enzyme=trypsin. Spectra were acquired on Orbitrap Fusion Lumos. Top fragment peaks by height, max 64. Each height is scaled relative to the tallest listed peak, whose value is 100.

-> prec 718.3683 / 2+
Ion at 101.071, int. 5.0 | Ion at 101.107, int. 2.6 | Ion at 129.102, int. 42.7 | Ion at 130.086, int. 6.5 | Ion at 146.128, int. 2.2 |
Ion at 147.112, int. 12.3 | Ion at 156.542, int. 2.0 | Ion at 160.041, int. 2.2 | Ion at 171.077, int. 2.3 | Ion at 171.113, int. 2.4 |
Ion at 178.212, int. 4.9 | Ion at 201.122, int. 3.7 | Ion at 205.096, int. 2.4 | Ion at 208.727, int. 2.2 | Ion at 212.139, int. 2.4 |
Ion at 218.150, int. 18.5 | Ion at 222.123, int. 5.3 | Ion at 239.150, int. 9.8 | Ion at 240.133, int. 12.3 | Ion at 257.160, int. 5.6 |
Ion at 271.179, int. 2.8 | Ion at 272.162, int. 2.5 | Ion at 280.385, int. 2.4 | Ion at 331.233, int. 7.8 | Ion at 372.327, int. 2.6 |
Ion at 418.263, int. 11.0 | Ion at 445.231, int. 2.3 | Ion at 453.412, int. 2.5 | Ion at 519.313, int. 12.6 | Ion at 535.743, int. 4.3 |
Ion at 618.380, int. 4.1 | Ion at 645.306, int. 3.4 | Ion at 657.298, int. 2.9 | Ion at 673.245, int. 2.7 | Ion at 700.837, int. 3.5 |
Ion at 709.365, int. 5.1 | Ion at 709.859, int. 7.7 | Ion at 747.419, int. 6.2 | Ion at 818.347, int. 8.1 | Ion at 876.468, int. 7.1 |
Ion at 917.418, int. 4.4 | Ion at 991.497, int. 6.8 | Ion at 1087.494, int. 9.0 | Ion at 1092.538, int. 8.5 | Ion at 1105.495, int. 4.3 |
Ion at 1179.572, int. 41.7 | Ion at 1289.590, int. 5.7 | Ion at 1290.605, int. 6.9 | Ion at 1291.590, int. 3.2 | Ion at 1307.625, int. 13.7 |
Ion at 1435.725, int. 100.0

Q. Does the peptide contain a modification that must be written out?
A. None.

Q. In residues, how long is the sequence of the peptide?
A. Its length is 13 residues.

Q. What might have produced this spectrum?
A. KQSTDEEVTSLAK
Estimated probability: 99%
Runners-up: nothing close

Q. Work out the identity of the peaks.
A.
| m/z | ion |
|---|---|
| 101.071 | immonium Q |
| 101.107 | a1+ |
| 129.102 | y1-H2O+ |
| 130.086 | y1-NH3+ |
| 147.112 | y1+ |
| 201.122 | y2-NH3+ |
| 218.150 | y2+ |
| 239.150 | b2-H2O+ |
| 240.133 | b2-NH3+ |
| 257.160 | b2+ |
| 272.162 | internal SLA |
| 331.233 | y3+ |
| 418.263 | y4+ |
| 519.313 | y5+ |
| 618.380 | y6+ |
| 645.306 | b12++ |
| 709.365 | precursor-H2O++ |
| 709.859 | precursor-NH3++ |
| 747.419 | y7+ |
| 818.347 | b7+ |
| 876.468 | y8+ |
| 917.418 | b8+ |
| 991.497 | y9+ |
| 1087.494 | b10-H2O+ |
| 1092.538 | y10+ |
| 1105.495 | b10+ |
| 1179.572 | y11+ |
| 1290.605 | y12-NH3+ |
| 1307.625 | y12+ |
| 1435.725 | precursor+ |

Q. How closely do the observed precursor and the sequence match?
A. The mass error is +1.3 ppm, as the calculated m/z is 718.3674.

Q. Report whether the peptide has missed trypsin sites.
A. The missed-cleavage count is 1, with no cut after K1.